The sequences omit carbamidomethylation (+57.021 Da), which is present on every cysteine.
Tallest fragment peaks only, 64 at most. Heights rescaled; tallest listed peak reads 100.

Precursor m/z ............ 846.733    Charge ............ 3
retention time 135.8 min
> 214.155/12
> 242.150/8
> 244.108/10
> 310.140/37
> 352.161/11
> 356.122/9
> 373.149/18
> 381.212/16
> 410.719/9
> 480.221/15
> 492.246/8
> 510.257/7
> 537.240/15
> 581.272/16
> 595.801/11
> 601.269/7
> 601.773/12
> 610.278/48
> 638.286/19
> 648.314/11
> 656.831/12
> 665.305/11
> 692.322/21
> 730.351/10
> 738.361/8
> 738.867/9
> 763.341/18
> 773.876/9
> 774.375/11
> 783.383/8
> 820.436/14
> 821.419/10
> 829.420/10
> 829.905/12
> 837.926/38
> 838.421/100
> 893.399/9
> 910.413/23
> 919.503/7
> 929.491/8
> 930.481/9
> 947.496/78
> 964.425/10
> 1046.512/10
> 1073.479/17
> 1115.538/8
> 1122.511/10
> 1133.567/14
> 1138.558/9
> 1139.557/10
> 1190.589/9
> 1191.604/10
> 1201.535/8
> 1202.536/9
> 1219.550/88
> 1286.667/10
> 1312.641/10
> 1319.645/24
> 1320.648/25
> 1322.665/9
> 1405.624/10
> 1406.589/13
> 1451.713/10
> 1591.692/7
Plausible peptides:
1. VDHQTGPIVWGEPGTNGQHAFYQ: 0.99
Formula: C114H160N32O35
Calculated mass: 2537.1724 Da
Source protein: Glucose-6-phosphate isomerase (GPI, P06744)
Organism: Homo sapiens
Precursor neutral mass: 2537.177 Da
Annotated peaks:
- y2, 310.140
- y5, 665.305
- y8, 964.425
- y11, 1219.550
- y11²⁺, 610.278
- y13, 1405.624
- y14, 1591.692
- b3, 352.161
- b4, 480.221
- b5, 581.272
- b6, 638.286
- b9, 947.496
- b10, 1133.567
- b11, 1190.589
- b11²⁺, 595.801
- b12, 1319.645
- y11-H2O, 1201.535
- y11-NH3, 1202.536
- y11-H2O²⁺, 601.269
- b9-H2O, 929.491
- a9, 919.503
- internal-WG, 244.108
- internal-WGE, 373.149
- b12 M+1, 1320.648

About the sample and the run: Species of origin: Homo sapiens. Sample conditions: material: peripheral blood mononuclear cell nuclear extract; treatment: none (nuclear proteome); extract: nuclear extract, FASP digest; method: label-free, SAX fractionation; fraction: SAX pH 5. The spectra were recorded with HCD fragmentation.